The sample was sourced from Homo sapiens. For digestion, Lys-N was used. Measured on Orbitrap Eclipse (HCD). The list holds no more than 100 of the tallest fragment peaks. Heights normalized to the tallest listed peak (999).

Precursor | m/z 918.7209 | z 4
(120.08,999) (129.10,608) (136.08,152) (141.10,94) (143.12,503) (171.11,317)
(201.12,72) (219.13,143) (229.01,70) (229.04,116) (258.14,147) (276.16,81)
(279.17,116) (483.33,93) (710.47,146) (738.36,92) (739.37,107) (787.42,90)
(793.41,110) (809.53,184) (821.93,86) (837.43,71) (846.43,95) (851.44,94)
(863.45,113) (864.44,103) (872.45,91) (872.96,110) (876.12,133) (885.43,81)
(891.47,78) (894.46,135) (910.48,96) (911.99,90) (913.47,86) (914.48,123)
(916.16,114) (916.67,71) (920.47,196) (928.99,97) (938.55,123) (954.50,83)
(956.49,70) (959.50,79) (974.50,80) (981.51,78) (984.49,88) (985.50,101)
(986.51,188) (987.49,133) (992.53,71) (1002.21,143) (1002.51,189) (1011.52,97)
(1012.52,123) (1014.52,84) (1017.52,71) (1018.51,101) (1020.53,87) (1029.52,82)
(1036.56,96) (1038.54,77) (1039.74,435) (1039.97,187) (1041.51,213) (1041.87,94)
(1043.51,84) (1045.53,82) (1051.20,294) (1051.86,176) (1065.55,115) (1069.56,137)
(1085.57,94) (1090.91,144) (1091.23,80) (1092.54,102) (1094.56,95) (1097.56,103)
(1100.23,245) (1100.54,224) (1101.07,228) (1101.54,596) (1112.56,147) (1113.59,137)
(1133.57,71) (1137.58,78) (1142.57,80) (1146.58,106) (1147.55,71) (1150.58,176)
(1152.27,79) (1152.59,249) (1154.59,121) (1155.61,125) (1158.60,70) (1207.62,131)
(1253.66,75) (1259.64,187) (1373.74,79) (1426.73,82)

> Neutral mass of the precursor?
Result 3670.854 Da; calc: (m/z − 1.00728) × 4.

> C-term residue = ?
S, serine.

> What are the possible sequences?
KLQLNIVEM[+15.9949]KDENATLDGGDVLFTGREFFVGLS
Est. probability: 99%

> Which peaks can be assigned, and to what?
imm(F)	120.08
y2-H2O	201.12
y2	219.13
y3-H2O	258.14
y3	276.16
b4	483.33
b6	710.47
b7	809.53
b14++	821.93
b15-H2O++	863.45
b15++	872.45
b15++ isotope	872.96
b16-NH3++	920.47
b16++	928.99
y8	954.50
y18-NH3++	956.49
b17++	986.51
y9	1011.52
y9 isotope	1012.52
b19++	1043.51
b20-NH3++	1092.54
y10-H2O	1094.56
y30+++	1101.54
y10	1112.56
b21++	1150.58
y11	1259.64

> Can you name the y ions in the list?
y2, y3, y8, y9, y10, y11 and y30.

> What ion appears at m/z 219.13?
The signal at m/z 219.13 is annotated y2: the last 2 residues (LS), charge 1+.